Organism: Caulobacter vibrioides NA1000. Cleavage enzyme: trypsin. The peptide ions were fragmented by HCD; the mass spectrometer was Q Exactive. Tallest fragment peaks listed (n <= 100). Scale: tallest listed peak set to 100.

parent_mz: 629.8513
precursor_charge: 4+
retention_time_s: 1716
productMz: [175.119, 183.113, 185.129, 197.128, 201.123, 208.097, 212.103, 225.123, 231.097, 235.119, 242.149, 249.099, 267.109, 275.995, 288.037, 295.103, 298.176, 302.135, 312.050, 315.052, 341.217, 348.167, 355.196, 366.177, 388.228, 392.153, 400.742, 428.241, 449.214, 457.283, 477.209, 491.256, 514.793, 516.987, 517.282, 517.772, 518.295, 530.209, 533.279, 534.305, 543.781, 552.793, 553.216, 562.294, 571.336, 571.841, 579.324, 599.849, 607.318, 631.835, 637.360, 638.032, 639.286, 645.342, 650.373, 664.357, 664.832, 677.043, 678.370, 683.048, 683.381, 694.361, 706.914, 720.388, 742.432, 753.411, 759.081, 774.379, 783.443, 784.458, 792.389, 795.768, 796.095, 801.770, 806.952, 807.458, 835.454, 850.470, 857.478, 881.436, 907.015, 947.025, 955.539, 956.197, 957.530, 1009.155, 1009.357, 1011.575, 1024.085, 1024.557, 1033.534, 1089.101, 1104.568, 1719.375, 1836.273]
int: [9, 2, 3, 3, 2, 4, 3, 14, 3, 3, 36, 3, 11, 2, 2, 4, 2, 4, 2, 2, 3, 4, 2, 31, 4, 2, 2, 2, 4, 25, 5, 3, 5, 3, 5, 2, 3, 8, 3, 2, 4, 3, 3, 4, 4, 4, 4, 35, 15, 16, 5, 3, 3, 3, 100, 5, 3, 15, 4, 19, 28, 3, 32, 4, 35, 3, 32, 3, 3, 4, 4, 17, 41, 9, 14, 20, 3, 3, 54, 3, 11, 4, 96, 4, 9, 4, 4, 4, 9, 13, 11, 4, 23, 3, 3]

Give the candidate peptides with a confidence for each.
1. LQVEHPVTEAITGIDLVREQIR: 99%

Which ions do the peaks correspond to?
175.119 is y1, 400.742 is y6^2, 457.283 is y7^2, 514.793 is y8^2, 571.336 is y9^2, 599.849 is y10^2, 650.373 is y11^2, 706.914 is y12^2, 742.432 is y13^2, 806.952 is y14^2, 857.478 is y15^2, 907.015 is y16^2, 955.539 is y17^2, 637.360 is y17^3, 683.048 is y18^3, 759.081 is y20^3, 801.770 is y21^3, 242.149 is b2, 341.217 is b3, 607.318 is b5, 1033.534 is b9, 1104.568 is b10, 552.793 is b10^2, 783.443 is y6-NH3, 947.025 is y17-NH3^2, 225.123 is b2-NH3, 543.781 is b10-H2O^2, 579.324 is a5, 183.113 is int(VT-H2O), 185.129 is int(AI), 197.128 is int(PV), 201.123 is int(VT), 231.097 is int(TE), 235.119 is int(HP), 249.099 is int(EH-H2O), 267.109 is int(EH), 298.176 is int(PVT), 302.135 is int(TEA), 348.167 is int(VEH-H2O), 366.177 is int(VEH), 571.841 is y9^2 13C, 683.381 is y18^3 13C, 807.458 is y14^2 13C